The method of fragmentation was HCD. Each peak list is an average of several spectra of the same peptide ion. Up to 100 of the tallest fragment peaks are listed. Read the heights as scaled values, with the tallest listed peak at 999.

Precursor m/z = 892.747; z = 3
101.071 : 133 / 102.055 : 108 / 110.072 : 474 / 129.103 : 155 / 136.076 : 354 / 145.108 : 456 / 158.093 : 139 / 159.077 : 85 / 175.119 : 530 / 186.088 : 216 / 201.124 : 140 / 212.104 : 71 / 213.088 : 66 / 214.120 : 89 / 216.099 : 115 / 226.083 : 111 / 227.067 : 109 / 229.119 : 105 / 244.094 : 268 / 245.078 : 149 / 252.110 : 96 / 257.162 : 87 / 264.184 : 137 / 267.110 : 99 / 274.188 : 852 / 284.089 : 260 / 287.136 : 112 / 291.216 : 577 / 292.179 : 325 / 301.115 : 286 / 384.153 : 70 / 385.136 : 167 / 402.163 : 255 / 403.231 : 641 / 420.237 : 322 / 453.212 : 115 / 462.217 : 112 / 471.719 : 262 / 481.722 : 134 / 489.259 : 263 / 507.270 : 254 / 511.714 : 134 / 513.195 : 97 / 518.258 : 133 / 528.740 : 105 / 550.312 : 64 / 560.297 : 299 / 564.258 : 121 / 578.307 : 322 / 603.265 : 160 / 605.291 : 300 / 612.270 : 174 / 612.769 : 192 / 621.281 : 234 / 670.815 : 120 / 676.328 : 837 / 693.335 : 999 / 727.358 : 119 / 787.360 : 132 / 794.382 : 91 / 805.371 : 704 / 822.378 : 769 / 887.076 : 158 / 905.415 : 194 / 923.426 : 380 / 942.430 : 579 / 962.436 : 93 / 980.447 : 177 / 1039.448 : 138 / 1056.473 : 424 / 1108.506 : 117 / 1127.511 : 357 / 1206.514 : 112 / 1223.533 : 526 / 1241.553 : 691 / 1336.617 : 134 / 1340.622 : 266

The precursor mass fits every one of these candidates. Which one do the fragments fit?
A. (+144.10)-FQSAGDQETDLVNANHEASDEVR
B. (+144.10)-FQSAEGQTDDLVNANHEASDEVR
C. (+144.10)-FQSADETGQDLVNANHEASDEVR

C, sequence (+144.10)-FQSADETGQDLVNANHEASDEVR. Series b and y, matched ions: 25 for A, 25 for B and 29 for C.

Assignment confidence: 99%
Matched peaks: {"175.12": "y1", "274.19": "y2", "403.23": "y3", "518.26": "y4", "605.29": "y5", "676.33": "y6", "805.37": "y7", "942.43": "y8", "471.72": "y8 2+", "1056.47": "y9", "528.74": "y9 2+", "1127.51": "y10", "564.26": "y10 2+", "1241.55": "y11", "621.28": "y11 2+", "1340.62": "y12", "670.82": "y12 2+", "727.36": "y13 2+", "292.18": "b1", "420.24": "b2", "507.27": "b3", "578.31": "b4", "693.34": "b5", "822.38": "b6", "923.43": "b7", "980.45": "b8", "1108.51": "b9", "1223.53": "b10", "1336.62": "b11", "158.09": "y1-NH3", "257.16": "y2-NH3", "787.36": "y7-H2O", "1039.45": "y9-NH3", "612.27": "y11-H2O 2+", "612.77": "y11-NH3 2+", "489.26": "b3-H2O", "560.30": "b4-H2O", "905.42": "b7-H2O", "962.44": "b8-H2O", "1206.51": "b10-NH3", "264.18": "a1", "550.31": "a4", "794.38": "a6", "887.08": "p-NH3 3+", "159.08": "int. SA", "186.09": "int. GQ", "201.12": "int. DL-CO", "214.12": "int. VN", "216.10": "int. QS", "227.07": "int. DE-H2O", "229.12": "int. DL", "244.09": "int. QD", "245.08": "int. DE", "252.11": "int. NH", "267.11": "int. HE", "287.14": "int. QSA", "301.12": "int. GQD", "402.16": "int. QSAD", "101.07": "immonium Q", "102.06": "immonium E", "110.07": "immonium H", "145.11": "intact tag"}